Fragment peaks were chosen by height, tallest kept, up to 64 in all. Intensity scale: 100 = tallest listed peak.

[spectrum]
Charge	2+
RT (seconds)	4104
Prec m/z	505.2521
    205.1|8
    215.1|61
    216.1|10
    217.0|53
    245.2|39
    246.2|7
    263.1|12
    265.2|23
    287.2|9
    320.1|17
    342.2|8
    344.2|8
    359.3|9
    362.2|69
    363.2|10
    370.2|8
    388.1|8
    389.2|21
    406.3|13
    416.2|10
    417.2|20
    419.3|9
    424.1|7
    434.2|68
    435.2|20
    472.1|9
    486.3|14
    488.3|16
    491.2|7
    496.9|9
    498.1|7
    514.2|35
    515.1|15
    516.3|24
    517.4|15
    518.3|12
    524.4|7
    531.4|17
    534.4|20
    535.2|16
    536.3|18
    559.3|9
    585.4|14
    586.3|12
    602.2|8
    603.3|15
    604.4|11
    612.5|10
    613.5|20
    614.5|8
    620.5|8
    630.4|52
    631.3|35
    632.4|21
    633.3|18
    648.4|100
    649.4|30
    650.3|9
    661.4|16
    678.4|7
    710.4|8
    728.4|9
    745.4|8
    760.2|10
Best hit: TIFGDNPFV
Certainty: 0.98
Modified residues: none | Elemental formula: C48H68N10O14 | Precursor mass error: -2.0 ppm | Matched intensity: 26% | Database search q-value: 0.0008 | Termini: one end was not made by the enzyme | Residues whose order the peaks leave open: T1-I2, D5-P7, F8-V9
Interpreted peaks:
  265.2 y2
  648.4 y6
  215.1 b2
  419.3 b4
  745.4 b7
  344.2 b3-H2O or y3-H2O
  362.2 y3 or b3
  649.4 y6 isotope

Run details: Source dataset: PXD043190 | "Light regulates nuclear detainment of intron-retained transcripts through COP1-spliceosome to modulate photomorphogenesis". The sample originates from Arabidopsis thaliana. Sample details: genotype: DCS4 overexpression (Flag tag); treatment: immunoprecipitation bait DCS4 (Flag tag). The proteins underwent trypsin digestion. Spectra were recorded on Orbitrap Fusion using HCD fragmentation. The fragment scans are low resolution (about ±0.5 m/z).